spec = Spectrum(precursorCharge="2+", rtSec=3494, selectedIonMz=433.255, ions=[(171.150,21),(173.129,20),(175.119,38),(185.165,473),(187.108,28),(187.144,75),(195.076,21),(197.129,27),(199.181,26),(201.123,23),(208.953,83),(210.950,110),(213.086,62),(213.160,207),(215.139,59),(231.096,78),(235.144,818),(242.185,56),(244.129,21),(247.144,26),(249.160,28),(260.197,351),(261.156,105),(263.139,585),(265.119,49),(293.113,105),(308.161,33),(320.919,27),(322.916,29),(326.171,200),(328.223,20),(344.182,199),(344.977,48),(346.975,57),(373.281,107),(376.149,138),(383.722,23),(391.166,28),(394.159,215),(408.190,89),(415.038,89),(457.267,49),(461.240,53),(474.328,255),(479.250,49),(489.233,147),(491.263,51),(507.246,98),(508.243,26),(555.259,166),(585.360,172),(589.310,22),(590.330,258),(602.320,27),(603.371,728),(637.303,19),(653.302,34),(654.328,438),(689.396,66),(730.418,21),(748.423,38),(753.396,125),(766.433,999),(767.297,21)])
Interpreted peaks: 260.197 y2 +LK | 373.281 y3 +I | 474.328 y4 +T | 603.371 y5 +E | 766.433 y6 +Y | 383.722 y6^2 | 263.139 b2 +VY | 242.185 y2-18 | 585.360 y5-18 | 748.423 y6-18 | 235.144 a2 | 187.144 int TI-28 | 197.129 int TI-18 | 213.086 int ET-18 | 215.139 int TI | 231.096 int ET | 265.119 int YE-28 | 293.113 int YE | 326.171 int ETI-18 | 328.223 int TIL | 344.182 int ETI | 376.149 int YET-18 | 394.159 int YET | 457.267 int ETIL | 507.246 int YETI
Putative peptide: VYETILK (confidence 99%)
Share of listed intensity explained: 64%
Bond coverage: 5 of 6
Protein match: Probable inorganic carbon transporter subunit DabA (dabA, O67026)
Precursor neutral mass: 864.495 Da
Stretches of unproven order: L6-K7

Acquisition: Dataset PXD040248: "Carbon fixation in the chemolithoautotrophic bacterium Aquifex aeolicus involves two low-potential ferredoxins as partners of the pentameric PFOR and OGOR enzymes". Material from Aquifex aeolicus was analysed. The peptides come from proteins digested with trypsin. Spectra from Q Exactive, fragmentation method HCD.